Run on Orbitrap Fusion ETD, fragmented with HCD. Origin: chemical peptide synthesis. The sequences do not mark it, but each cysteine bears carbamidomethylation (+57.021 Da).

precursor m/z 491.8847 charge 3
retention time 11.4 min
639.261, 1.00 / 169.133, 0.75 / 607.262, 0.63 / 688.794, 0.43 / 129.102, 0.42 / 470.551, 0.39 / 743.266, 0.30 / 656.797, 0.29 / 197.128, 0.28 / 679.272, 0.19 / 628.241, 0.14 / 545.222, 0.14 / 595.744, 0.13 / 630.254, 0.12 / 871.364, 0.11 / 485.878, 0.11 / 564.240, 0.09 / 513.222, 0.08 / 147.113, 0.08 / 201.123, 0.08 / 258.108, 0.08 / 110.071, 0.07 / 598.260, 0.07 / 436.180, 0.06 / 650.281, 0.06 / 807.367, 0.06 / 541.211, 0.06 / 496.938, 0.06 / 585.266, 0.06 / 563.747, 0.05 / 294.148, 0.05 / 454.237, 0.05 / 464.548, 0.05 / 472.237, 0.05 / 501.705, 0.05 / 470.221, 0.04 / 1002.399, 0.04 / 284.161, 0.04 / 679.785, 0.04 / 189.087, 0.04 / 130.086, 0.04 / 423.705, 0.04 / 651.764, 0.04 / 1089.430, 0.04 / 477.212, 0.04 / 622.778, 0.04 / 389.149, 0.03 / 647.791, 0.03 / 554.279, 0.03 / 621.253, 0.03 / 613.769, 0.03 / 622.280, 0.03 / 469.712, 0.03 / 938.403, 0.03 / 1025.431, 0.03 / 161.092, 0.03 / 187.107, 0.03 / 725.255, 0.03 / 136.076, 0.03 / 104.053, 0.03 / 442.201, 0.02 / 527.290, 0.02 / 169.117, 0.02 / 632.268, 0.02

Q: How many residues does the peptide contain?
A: Its length is 13 residues.

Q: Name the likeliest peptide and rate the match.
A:
1. PVSTSMKDSSCM[Oxidation]K, 0.99

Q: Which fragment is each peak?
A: immonium M 104.053; y1-H2O 129.102; y1-NH3 130.086; y1 147.113; int(ST-CO) 161.092; a2 169.133; int(VS) 187.107; int(ST) 189.087; b2 197.128; b3 284.161; y2 294.148; b8^2 423.705; y7^2 436.180; y8-CH4SO^2 469.712; prec-CH4SO^3 470.551; b5 472.237; y4-CH4SO 477.212; prec-H2O^3 485.878; y8^2 501.705; y9-CH4SO^2 513.222; y4 541.211; y9^2 545.222; y10-CH4SO^2 563.747; y5-CH4SO 564.240; b6-H2O 585.266; y10^2 595.744; y11-CH4SO^2 607.262; y5 628.241; y11-H2O^2 630.254; y11^2 639.261; y12-CH4SO^2 656.797; y6-CH4SO 679.272; y12-H2O^2 679.785; y12^2 688.794; y6-H2O 725.255; y6 743.266; y7-CH4SO 807.367; y7 871.364; y8-CH4SO 938.403; y8 1002.399; y9-CH4SO 1025.431; y9 1089.430

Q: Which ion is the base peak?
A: The peak at m/z 639.261 belongs to y11^2, i.e. the last 11 residues (STSMKDSSCMK), charge 2+.

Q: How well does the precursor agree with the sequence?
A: The computed m/z is 491.8843; the error is therefore +0.9 ppm.

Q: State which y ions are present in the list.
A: y1, y2, y4, y5, y6, y7, y8, y9, y10, y11 and y12.